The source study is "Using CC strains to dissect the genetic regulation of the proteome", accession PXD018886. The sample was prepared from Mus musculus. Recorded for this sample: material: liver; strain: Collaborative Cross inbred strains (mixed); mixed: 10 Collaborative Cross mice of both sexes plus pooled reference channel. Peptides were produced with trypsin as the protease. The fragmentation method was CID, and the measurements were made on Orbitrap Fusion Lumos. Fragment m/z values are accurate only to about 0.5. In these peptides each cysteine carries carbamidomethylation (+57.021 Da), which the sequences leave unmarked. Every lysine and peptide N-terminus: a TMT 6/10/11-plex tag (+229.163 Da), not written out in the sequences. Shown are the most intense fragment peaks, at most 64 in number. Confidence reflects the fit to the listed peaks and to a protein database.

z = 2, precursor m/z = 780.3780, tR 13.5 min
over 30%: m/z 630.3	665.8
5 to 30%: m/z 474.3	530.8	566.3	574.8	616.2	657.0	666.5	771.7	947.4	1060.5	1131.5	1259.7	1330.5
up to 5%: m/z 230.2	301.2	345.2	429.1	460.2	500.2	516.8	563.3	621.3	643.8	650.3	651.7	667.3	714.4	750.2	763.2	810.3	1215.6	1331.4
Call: DFASCHLAQAPN (near certain, 99%)
Mods: only the fixed ones | Formula: C64[13C]4H103N18[15N]O21S | Mass error: +0.9 ppm | Share of listed intensity explained: 81% | Cleavages seen: 10 of 11 | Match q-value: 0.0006 | Peptide ends: one end was not made by the enzyme | Residues whose order the peaks leave open: F2-A3
Assignments: y2 (230.2); y3 (301.2); y4 (429.1); y5 (500.2); b1 (345.2); b3 (563.3); b4 (650.3); b5 (810.3); b6 (947.4); b7 (1060.5); b7²⁺ (530.8); b8 (1131.5); b8²⁺ (566.3); b9 (1259.7); b9²⁺ (630.3); b10 (1330.5); b10²⁺ (665.8); b11²⁺ (714.4); b2-H2O (474.3); b10 13C (1331.4)